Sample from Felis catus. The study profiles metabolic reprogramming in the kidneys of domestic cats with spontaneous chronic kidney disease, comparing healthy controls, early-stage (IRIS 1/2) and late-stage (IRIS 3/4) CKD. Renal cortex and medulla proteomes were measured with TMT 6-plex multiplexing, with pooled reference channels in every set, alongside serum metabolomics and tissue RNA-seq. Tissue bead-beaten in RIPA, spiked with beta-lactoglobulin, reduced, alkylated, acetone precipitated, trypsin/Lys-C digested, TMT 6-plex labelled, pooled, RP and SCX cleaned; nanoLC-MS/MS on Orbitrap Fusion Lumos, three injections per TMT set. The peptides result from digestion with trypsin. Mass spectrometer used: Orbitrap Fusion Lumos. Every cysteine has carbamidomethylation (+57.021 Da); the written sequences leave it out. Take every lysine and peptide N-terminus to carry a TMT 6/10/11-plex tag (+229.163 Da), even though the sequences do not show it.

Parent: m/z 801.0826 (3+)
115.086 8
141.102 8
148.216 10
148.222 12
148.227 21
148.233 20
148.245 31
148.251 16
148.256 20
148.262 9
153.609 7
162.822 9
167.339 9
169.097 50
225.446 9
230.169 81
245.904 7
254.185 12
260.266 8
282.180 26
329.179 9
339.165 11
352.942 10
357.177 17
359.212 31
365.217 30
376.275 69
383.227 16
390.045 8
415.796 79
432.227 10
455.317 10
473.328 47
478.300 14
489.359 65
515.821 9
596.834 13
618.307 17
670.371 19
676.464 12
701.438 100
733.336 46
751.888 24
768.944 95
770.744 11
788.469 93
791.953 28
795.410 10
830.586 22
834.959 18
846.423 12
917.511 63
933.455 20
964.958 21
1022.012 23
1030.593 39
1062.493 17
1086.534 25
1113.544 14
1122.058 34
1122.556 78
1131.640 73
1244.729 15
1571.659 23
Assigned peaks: {"376.275": "y1 +K", "473.328": "y2 +P", "830.586": "y3 +K", "415.796": "y3^2", "596.834": "y6^2 +CSD", "670.371": "y7^2 +F", "834.959": "y10^2 +LSE", "1022.012": "y13^2 +MQD", "359.212": "b1 +E", "618.307": "b3 +MQ", "733.336": "b4 +D", "846.423": "b5 +L", "933.455": "b6 +S", "1062.493": "b7 +E", "1571.659": "b11", "964.958": "b12^2 +K", "455.317": "y2-H2O", "795.410": "parent-NH3^3", "357.177": "internal-QDL", "230.169": "tag ion"}
Peptide: EMQDLSEFCSDKPK
P(correct): 99%
Modified residues: only the fixed ones
Error: -0.6 ppm
Cleavages seen: 10 of 13
Organism: Felis catus
Order not fixed by the main ion series: M2-Q3, C9-D11